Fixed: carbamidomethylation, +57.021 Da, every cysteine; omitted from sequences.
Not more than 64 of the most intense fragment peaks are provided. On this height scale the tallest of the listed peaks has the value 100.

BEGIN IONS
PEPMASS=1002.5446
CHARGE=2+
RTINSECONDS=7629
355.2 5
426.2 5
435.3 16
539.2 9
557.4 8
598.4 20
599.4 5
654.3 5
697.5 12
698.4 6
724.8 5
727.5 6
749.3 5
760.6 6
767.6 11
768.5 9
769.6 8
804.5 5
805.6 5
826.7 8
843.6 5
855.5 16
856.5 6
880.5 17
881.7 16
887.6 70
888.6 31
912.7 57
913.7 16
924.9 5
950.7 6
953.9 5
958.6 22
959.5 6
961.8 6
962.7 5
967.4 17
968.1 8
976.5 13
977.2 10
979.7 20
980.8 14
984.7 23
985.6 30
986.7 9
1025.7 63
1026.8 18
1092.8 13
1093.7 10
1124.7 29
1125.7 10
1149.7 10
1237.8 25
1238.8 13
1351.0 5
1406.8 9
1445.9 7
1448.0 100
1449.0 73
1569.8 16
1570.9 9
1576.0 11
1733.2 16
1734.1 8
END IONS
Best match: IEGEGAPILVIGSAVYYPR - 99%
Mods: none; Molecular formula: C93H146N22O27; Calculated monoisotopic mass: 2003.0728 Da; Share of listed intensity explained: 67%; Cleavages seen: 12 of 18; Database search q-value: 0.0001; Organism: Bacillus subtilis; Precursor neutral mass: 2003.075 Da; Residues the ladder does not order: I1-E4, G5-A6, S13-A14, P18-R19
Marked peaks: y3+ = 435.3, b6-H2O+ = 539.2, b6+ = 557.4, y4+ = 598.4, y4+ isotope = 599.4, b7+ = 654.3, y5+ = 697.5, y5+ isotope = 698.4, y13++ = 724.8, b8-H2O+ = 749.3, b8+ = 767.6, y7+ = 855.5, y7+ isotope = 856.5, b9+ = 880.5, y8+ = 912.7, y8+ isotope = 913.7, b10-H2O+ = 961.8, b10+ = 979.7, b10+ isotope = 980.8, y9+ = 1025.7, y9+ isotope = 1026.8, b11+ = 1092.8, b11+ isotope = 1093.7, y10+ = 1124.7, y10+ isotope = 1125.7, b12+ = 1149.7, y11+ = 1237.8, y11+ isotope = 1238.8, y12+ = 1351.0, b15+ = 1406.8, y13+ = 1448.0, y13+ isotope = 1449.0, b16+ = 1569.8, b16+ isotope = 1570.9, y15+ = 1576.0, b17+ = 1733.2, b17+ isotope = 1734.1

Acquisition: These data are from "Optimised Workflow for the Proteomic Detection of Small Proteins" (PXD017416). The sample under study is from Bacillus subtilis subsp. subtilis str. 168. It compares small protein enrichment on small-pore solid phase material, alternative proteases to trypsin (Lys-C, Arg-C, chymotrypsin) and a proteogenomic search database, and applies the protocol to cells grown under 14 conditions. Sample details: strain: 168 trp+; material: cells; extract: trypsin digest; method: LTQ Orbitrap Elite, CID. The peptides result from digestion with trypsin. How were the ions fragmented? By CID. Fragment m/z values are accurate only to about 0.5.